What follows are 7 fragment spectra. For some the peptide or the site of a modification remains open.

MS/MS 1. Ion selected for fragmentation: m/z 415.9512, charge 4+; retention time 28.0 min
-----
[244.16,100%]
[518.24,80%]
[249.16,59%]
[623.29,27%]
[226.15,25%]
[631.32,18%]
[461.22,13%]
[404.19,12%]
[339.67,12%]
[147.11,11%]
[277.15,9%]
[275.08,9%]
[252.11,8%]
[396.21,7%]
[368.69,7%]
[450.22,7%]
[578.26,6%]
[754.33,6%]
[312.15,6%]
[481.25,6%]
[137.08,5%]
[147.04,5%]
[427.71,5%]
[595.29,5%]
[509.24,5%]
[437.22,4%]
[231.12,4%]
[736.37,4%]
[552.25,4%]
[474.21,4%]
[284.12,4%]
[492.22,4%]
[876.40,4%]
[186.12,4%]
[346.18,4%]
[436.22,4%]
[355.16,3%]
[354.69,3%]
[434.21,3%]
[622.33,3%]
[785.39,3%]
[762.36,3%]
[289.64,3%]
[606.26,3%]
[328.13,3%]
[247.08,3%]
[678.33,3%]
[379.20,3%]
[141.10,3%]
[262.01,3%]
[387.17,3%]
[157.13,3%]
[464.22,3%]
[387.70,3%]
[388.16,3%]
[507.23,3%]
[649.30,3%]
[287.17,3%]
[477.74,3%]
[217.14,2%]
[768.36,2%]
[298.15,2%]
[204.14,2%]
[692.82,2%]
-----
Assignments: y1 +K (147.11); y2 +P (244.16); y3 +C(cam) (404.19); y4 +G (461.22); y5 +G (518.24); y6 +L (631.32); y7 +M (762.36); y8 +N (876.40); y9++ +H (507.23); y12++ +ADK(cam) (692.82); b2 +YI (277.15); b6 (785.39); b7++ +N (450.22); y2-H2O (226.15); y3-NH3 (387.17); b6-NH3 (768.36); a2 (249.16); int HN (252.11); int GGC(cam) (275.08); int LGGC(cam) (388.16); int K(cam)HN (437.22); int ADK(cam)H (509.24); int DK(cam)HN (552.25)
Best candidate: YIADK(cam)HNMLGGC(cam)PK
Conf.: 60%
Close rivals: YIADKH(cam)NMLGGC(cam)PK (10%)

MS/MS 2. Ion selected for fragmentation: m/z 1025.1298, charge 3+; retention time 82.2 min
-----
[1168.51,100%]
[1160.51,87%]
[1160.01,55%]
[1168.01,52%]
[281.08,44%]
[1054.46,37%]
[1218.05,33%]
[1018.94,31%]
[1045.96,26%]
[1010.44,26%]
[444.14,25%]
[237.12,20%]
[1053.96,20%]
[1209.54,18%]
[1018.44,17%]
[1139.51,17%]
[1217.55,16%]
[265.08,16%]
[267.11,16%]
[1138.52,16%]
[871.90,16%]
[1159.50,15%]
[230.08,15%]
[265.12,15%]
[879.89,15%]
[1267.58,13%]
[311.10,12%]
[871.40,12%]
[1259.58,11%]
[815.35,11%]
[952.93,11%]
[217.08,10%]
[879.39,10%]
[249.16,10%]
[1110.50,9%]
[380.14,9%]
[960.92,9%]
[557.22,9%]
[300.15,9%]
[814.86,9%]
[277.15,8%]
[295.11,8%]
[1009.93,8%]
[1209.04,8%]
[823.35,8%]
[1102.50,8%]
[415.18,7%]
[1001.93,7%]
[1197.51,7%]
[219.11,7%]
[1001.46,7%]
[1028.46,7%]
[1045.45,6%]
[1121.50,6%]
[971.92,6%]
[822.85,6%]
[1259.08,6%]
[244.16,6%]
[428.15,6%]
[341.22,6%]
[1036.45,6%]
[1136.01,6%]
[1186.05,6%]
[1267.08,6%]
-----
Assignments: y2 +M(ox)D (281.08); y3 +Y (444.14); y4 +L (557.22); b2 +TY (265.12); b9 (1001.46); b10 +H (1138.52); b14++ (814.86); b15++ +L (871.40); b16++ +Y (952.93); b17++ +D (1010.44); b18++ +A (1045.96); b19++ +L (1102.50); b20++ +D (1160.01); b21++ +V (1209.54); b22++ +V (1259.08); y2-CH4SO (217.08); y3-CH4SO (380.14); b10-NH3 (1121.50); b11-H2O (1217.55); b17-NH3++ (1001.93); a2 (237.12); int DAL (300.15); int DALD (415.18); b14++ isotope (815.35); b15++ isotope (871.90); b20++ isotope (1160.51); b22++ isotope (1259.58)
Best candidate: TYLNGDHVTHPDFMLYDALDVVLYM(ox)D
Conf.: 55%
Close rivals: TYLNGDHVTHPDFM(ox)LYDALDVVLYMD (40%)
Organism: Schistosoma japonicum

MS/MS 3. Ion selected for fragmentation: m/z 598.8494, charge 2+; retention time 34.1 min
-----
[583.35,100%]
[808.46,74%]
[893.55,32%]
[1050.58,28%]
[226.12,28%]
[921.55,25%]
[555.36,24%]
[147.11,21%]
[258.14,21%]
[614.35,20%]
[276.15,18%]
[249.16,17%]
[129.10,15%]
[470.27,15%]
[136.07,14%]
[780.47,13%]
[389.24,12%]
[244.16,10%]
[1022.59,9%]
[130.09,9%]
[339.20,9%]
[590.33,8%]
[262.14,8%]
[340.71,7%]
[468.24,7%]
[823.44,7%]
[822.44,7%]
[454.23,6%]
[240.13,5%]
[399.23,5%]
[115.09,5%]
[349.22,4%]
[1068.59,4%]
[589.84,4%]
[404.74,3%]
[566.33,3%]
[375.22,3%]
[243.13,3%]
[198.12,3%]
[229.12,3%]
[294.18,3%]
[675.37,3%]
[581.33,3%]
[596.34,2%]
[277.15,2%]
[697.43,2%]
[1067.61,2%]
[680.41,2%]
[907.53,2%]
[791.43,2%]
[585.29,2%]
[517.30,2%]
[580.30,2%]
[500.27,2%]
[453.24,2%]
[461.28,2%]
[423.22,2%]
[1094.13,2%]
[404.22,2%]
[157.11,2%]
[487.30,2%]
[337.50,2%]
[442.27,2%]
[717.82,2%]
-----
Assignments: nothing assigned
Best candidate: no reliable match

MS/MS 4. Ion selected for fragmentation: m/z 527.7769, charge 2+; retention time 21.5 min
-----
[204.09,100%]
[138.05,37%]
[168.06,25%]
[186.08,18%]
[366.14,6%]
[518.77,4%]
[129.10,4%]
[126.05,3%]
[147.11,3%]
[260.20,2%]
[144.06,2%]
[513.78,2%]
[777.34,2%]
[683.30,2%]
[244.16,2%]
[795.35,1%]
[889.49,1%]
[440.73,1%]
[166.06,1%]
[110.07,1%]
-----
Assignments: y1 +K (147.11); y2 +I (260.20); y8 (889.49); b1 +(fo)-H (166.06); b7 (795.35); y1-H2O (129.10); b7-H2O (777.34); p-H2O++ (518.77); imm H (110.07)
Best candidate: (fo)-HGDSLKEIK
Conf.: 40%
Close rivals: none

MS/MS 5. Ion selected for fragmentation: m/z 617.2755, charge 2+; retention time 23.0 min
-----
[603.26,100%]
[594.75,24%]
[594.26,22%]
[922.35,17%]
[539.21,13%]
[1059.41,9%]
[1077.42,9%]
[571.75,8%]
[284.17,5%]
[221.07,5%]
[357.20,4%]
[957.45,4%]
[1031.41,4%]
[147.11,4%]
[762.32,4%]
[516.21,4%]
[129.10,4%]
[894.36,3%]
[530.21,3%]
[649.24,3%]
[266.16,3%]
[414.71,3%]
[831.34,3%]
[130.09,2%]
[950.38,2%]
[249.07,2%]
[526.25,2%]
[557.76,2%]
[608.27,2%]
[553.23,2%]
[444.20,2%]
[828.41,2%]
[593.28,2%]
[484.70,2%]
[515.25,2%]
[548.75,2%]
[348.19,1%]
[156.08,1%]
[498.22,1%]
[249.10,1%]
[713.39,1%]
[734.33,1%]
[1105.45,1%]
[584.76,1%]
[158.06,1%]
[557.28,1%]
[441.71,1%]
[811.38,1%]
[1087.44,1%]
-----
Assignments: nothing assigned
Best candidate: none found

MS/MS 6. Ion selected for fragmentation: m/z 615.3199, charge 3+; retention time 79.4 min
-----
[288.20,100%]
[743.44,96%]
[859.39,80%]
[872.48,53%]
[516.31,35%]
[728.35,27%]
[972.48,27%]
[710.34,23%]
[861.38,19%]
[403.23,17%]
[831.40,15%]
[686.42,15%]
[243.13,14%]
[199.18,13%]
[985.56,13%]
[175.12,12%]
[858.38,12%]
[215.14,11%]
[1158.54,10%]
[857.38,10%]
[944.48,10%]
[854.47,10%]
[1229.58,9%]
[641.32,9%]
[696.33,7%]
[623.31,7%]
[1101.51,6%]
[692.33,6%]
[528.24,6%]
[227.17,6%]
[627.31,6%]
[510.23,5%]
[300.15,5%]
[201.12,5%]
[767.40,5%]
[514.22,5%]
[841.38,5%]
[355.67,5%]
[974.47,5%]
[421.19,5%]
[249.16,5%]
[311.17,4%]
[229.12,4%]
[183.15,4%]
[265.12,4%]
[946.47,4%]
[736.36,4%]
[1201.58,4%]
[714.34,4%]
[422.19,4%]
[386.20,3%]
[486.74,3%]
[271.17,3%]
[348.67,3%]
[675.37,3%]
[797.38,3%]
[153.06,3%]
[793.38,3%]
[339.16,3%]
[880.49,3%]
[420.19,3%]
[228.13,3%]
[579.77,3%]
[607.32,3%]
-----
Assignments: y1 +R (175.12); y2 +I (288.20); y3 +D (403.23); y4 +L (516.31); y6 +AV (686.42); y7 +G (743.44); y8 +E (872.48); y9 +L (985.56); b4 (528.24); b5 +I (641.32); b6 +S (728.35); b7 +M (859.39); b8 +L (972.48); b8++ (486.74); b9 +E (1101.51); b10 +G (1158.54); b10++ (579.77); b11 +A (1229.58); y2-NH3 (271.17); y3-NH3 (386.20); y8-H2O (854.47); b4-H2O (510.23); b5-H2O (623.31); b6-H2O (710.34); b6-H2O++ (355.67); b7-H2O (841.38); b7-H2O++ (421.19); a7 (831.40); a8 (944.48); a11 (1201.58); int IS (201.12); int EI-CO (215.14); int GAV (228.13); int LD (229.12); int EI (243.13); int LEG (300.15)
Best candidate: (ac)-ERAEISMLEGAVLDIR
Conf.: 60%
Close rivals: none

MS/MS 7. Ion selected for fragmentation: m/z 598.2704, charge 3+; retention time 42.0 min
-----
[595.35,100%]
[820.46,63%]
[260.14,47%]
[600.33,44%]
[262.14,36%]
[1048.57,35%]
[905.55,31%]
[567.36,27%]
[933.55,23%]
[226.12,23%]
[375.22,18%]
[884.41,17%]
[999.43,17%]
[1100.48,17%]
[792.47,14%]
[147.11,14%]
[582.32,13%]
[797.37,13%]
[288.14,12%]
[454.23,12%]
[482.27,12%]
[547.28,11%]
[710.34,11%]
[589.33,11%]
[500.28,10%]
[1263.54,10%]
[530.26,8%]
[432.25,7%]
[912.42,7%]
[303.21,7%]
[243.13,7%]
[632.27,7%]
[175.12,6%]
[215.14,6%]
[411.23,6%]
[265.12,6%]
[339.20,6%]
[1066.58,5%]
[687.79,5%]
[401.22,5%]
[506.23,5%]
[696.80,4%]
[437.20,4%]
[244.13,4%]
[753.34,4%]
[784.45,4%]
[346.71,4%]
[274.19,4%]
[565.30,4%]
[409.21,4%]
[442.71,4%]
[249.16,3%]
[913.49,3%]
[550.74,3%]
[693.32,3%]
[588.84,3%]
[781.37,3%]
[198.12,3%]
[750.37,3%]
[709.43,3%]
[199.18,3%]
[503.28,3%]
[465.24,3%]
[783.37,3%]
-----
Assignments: y1 +R (175.12); y2 +K (303.21); y3 +E (432.25); y4 +D (547.28); y5 +Y (710.34); y6 +S (797.37); y7 +S (884.41); y7++ (442.71); y8 +D (999.43); y9 +T (1100.48); y9++ (550.74); y10 +Y (1263.54); y10++ (632.27); y11++ +E (696.80); y12++ +L (753.34); b2 +(carb)-ML (288.14); b3 +L (401.22); b4 +E (530.26); b5 +Y (693.32); y11-H2O++ (687.79); a2 (260.14)
Best candidate: (carb)-MLLEYTDSSYDEKR
Conf.: 80%
Close rivals: none

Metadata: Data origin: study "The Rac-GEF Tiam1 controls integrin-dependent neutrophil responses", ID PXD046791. Sample species: Mus musculus. Experimental condition: material: neutrophils; treatment: fMLP; bait GST-Rac1-G15A; extract: GST-Rac1-G15A pull-down, high-pH reversed-phase fractions. Peptides were generated by digestion with trypsin. Instrument: Orbitrap Fusion Lumos (fragmentation by HCD).